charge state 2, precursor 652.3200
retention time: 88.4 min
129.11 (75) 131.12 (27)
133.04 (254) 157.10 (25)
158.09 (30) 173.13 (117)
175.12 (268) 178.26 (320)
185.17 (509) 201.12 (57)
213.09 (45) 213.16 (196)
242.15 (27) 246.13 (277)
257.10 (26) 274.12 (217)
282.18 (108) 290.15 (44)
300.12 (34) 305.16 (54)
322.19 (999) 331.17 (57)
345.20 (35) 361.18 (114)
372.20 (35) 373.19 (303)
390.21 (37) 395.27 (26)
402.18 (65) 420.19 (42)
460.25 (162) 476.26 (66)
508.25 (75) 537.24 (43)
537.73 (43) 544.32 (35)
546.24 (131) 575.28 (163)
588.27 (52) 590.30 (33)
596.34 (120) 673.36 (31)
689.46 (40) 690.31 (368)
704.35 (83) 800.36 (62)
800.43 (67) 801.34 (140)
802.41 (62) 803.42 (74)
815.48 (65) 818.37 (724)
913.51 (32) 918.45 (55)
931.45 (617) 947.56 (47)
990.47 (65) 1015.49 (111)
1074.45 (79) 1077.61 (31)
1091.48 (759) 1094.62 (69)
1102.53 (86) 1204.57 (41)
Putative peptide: VLC[Carbamidomethyl]LQDDVADR, 99%
Modified residues: carbamidomethylation on C3
Mass error: +1.3 ppm
Intensity explained: 63%
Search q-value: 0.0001
Precursor neutral mass: 1302.625 Da
Residues the ladder does not order: none
Ions assigned:
129.11 (75)(?) 131.12 (27)(?)
133.04 (254)(imm(C(cam))) 157.10 (25)(?)
158.09 (30)(y1-NH3) 173.13 (117)(?)
175.12 (268)(y1) 178.26 (320)(?)
185.17 (509)(a2) 201.12 (57)(?)
213.09 (45)(?) 213.16 (196)(b2)
242.15 (27)(internal LQ) 246.13 (277)(internal LC[Carbamidomethyl]-CO)
257.10 (26)(?) 274.12 (217)(internal LC[Carbamidomethyl])
282.18 (108)(?) 290.15 (44)(y2)
300.12 (34)(?) 305.16 (54)(?)
322.19 (999)(?) 331.17 (57)(?)
345.20 (35)(a3) 361.18 (114)(y3)
372.20 (35)(?) 373.19 (303)(b3)
390.21 (37)(?) 395.27 (26)(?)
402.18 (65)(internal C[Carbamidomethyl]LQ) 420.19 (42)(?)
460.25 (162)(y4) 476.26 (66)(?)
508.25 (75)(?) 537.24 (43)(y9-H2O(2+))
537.73 (43)(y9-NH3(2+)) 544.32 (35)(?)
546.24 (131)(y9(2+)) 575.28 (163)(y5)
588.27 (52)(?) 590.30 (33)(?)
596.34 (120)(?) 673.36 (31)(?)
689.46 (40)(?) 690.31 (368)(y6)
704.35 (83)(?) 800.36 (62)(y7-H2O)
800.43 (67)(?) 801.34 (140)(y7-NH3)
802.41 (62)(?) 803.42 (74)(?)
815.48 (65)(?) 818.37 (724)(y7)
913.51 (32)(?) 918.45 (55)(?)
931.45 (617)(y8) 947.56 (47)(?)
990.47 (65)(?) 1015.49 (111)(?)
1074.45 (79)(y9-NH3) 1077.61 (31)(?)
1091.48 (759)(y9) 1094.62 (69)(?)
1102.53 (86)(?) 1204.57 (41)(y10)

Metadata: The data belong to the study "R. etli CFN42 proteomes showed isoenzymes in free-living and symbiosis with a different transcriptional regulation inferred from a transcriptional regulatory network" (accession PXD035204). The origin of the sample is Rhizobium etli CFN 42. Recorded for this sample: strain: CFN42; material: free-living cells; setting: free-living culture; time: 6 h growth; medium: minimal medium with ammonium chloride and succinate. The proteins had been digested by trypsin. Spectra were recorded on LTQ using HCD fragmentation.